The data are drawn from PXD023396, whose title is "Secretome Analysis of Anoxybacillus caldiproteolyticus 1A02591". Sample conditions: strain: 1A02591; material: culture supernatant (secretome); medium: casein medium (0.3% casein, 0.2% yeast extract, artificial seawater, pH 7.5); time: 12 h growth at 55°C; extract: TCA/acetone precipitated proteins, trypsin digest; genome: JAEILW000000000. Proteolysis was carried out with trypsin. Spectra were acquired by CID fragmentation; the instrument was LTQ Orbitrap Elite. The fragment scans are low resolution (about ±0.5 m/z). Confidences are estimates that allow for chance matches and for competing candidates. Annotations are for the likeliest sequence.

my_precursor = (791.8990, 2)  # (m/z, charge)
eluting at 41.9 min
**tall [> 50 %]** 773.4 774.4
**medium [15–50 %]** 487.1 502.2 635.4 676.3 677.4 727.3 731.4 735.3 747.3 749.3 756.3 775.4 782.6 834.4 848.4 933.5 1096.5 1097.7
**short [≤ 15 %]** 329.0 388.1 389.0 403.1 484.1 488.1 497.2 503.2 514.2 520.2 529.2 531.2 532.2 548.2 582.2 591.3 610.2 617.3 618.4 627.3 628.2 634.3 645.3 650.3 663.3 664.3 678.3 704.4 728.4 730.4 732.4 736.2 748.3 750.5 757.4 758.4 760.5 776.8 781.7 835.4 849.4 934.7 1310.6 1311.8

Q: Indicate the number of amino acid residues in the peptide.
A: 15 residues in total.

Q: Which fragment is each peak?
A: 678.3 is y6+; 735.3 is y7+; 834.4 is y8+; 933.5 is y9+; 1096.5 is y10+; 1310.6 is y12+; 388.1 is b4+; 487.1 is b5+; 650.3 is b6+; 749.3 is b7+; 848.4 is b8+; 731.4 is b7-H2O+; 488.1 is b5+ 13C; 736.2 is y7+ 13C; 750.5 is b7+ 13C; 835.4 is y8+ 13C; 849.4 is b8+ 13C; 1311.8 is y12+ 13C

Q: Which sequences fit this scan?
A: SGKDVYVVGC[Carbamidomethyl]TNVGK
P(correct): 99%
Next best: none close

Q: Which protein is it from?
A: CP-type G domain-containing protein (HNR31_000310, A0A7V9Z3T9), residues 160 to 174.